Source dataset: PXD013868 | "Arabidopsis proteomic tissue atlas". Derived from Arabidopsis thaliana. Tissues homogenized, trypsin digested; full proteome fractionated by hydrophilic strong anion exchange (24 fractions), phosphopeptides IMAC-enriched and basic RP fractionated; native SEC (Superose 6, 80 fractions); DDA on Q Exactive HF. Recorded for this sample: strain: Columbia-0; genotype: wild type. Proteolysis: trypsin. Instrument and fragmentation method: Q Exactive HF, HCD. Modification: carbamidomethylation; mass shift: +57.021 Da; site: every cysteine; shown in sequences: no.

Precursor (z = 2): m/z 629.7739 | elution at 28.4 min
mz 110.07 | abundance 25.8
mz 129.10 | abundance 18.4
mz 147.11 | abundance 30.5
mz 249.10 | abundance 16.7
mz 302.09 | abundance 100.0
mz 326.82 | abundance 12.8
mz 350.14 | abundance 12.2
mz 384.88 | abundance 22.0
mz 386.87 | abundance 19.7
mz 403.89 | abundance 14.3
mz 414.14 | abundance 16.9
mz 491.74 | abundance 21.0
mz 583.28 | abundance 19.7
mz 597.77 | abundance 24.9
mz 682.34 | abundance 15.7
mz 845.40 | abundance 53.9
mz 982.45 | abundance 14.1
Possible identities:
#1 M(+15.99)EHYVYSGEK - 99%
Mods: oxidation on M1; Error: -0.3 ppm; Explained intensity: 58%
Fragment annotation: imm. H = 110.07 | y1-18 = 129.10 | y1 = 147.11 | b3-64 = 350.14 | b3 = 414.14 | y8^2 = 491.74 | y5 = 583.28 | prec-64^2 = 597.77 | y6 = 682.34 | y7 = 845.40 | y8 = 982.45